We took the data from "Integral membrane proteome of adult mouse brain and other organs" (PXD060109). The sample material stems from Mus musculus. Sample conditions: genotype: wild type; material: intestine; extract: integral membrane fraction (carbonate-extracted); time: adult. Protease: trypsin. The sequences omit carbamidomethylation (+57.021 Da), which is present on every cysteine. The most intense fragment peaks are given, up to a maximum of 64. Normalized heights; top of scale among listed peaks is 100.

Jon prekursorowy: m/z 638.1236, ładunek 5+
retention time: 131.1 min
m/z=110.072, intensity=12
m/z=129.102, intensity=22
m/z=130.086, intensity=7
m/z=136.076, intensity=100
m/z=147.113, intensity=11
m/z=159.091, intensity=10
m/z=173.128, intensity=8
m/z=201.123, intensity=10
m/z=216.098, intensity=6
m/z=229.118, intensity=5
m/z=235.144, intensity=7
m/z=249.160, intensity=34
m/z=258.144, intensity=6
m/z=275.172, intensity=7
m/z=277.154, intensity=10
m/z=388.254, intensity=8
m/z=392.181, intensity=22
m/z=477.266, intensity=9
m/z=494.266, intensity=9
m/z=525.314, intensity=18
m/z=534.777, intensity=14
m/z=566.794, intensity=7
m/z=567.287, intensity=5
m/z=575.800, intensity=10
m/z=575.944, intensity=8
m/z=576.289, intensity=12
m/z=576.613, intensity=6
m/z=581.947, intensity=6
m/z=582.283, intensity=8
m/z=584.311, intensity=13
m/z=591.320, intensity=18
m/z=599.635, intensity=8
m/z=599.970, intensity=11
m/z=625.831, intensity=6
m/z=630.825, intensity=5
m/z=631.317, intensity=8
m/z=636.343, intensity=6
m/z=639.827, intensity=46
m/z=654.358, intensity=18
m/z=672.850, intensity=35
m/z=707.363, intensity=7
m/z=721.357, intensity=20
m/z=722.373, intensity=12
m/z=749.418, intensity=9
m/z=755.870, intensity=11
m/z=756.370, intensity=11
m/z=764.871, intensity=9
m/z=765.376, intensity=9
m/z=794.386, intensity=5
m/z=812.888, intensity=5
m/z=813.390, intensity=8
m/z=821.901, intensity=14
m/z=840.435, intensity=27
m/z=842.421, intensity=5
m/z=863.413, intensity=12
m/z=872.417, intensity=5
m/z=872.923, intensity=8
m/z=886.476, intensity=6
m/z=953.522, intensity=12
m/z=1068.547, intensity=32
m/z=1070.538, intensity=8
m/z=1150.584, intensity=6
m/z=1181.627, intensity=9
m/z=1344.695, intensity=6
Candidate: KGLSSYLHTYQYSNTVYLDLWEHLQK (99%)
Elemental formula: C148H216N36O43 | Calculated mass: 3185.5822 Da | Precursor error: -0.2 ppm | Share of listed intensity explained: 87% | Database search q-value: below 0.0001 | Taxon: Mus musculus | Measured neutral mass: 3185.582 Da | Order not shown by the fragments: K1-Y6
Identified fragments:
136.08 → imm. Y
639.83 → b11^2
672.85 → y10^2
249.16 → internal-YL-CO
1068.55 → y8
840.44 → y6
129.10 → y1-H2O
392.18 → internal-YLD
721.36 → b12^2
591.32 → y9^2
654.36 → y5
525.31 → y4
821.90 → b14^2
534.78 → y8^2
953.52 → y7
110.07 → imm. H
863.41 → b15-H2O^2
756.37 → b13-NH3^2
755.87 → b13-H2O^2
147.11 → y1
159.09 → imm. W
277.15 → internal-YL
201.12 → internal-LS
575.80 → b10^2
494.27 → b9^2
749.42 → b7
765.38 → b13^2 M+1
477.27 → y7^2
764.87 → b13^2
1181.63 → y9
582.28 → b15^3 M+1
813.39 → y19^3
631.32 → b11-NH3^2
173.13 → internal-LS-CO
872.92 → b15^2 M+1
388.25 → y3
566.79 → b10-H2O^2
275.17 → y2
130.09 → y1-NH3
1344.70 → y10
886.48 → b8
1150.58 → b10
636.34 → b6
258.14 → y2-NH3
216.10 → internal-NT
581.95 → b15^3
872.42 → b15^2
630.83 → b11-H2O^2
567.29 → b10-NH3^2
812.89 → b14-H2O^2
229.12 → internal-LD